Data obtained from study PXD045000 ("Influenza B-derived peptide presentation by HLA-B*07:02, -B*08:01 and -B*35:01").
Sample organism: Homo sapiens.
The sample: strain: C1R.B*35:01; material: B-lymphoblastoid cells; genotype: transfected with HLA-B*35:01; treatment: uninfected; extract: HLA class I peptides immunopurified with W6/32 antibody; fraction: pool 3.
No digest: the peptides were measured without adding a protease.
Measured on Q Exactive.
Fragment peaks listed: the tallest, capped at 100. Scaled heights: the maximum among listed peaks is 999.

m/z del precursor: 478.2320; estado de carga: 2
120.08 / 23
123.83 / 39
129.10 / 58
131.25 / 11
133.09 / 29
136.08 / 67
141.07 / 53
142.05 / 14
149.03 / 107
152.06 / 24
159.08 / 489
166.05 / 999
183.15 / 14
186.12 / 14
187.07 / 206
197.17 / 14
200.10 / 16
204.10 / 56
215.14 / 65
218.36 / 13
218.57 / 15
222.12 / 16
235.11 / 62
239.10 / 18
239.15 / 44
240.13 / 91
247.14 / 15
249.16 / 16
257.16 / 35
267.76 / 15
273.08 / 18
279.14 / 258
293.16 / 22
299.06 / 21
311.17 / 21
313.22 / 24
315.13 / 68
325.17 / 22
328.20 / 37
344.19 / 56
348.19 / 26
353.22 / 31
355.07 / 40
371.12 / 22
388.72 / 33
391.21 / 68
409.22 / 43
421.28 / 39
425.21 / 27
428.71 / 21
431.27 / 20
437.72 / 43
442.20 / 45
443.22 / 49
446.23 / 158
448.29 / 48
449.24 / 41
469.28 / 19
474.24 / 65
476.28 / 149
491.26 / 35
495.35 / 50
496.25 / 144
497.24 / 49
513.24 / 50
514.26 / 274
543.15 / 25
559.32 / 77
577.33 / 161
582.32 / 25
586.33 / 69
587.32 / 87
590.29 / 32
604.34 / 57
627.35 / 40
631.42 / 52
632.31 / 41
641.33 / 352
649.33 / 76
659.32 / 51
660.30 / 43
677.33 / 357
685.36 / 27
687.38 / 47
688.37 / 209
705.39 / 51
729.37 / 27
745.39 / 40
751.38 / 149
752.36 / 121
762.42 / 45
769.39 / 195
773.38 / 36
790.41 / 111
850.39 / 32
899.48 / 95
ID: DAQKAYIM(+15.99)
Reliability: 99%
Not ruled out: none
PTMs: oxidation on M8
Chemical formula: C41H66N10O14S
Monoisotopic mass: 954.4481 Da
Precursor error: +1.4 ppm
Share of listed intensity explained: 65%
Backbone bonds with an ion: 6 of 7
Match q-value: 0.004
Protein: Striatin-interacting protein 2 (STRIP2, Q9ULQ0)
Organism: Homo sapiens
Order not fixed by the main ion series: D1-A2
Fragment ions: 166.05 -> y1, 159.08 -> a2, 677.33 -> b6, 641.33 -> y5, 514.26 -> b5, 279.14 -> y2, 187.07 -> b2, 769.39 -> y6, 577.33 -> y5-CH4SO, 446.23 -> p-CH4SO^2+, 476.28 -> int KAYI, 496.25 -> b5-H2O, 752.36 -> y6-NH3, 790.41 -> b7, 649.33 -> a6, 315.13 -> b3, 136.08 -> imm(Y), 215.14 -> y2-CH4SO, 235.11 -> int AY, 659.32 -> b6-H2O, 513.24 -> y4, 497.24 -> b5-NH3, 443.22 -> b4, 762.42 -> a7, 442.20 -> y3, 660.30 -> b6-NH3, 449.24 -> y4-CH4SO, 328.20 -> int AQK, 773.38 -> b7-NH3, 491.26 -> int QKAY, 257.16 -> int QK, 425.21 -> b4-H2O, 348.19 -> int AYI, 200.10 -> int AQ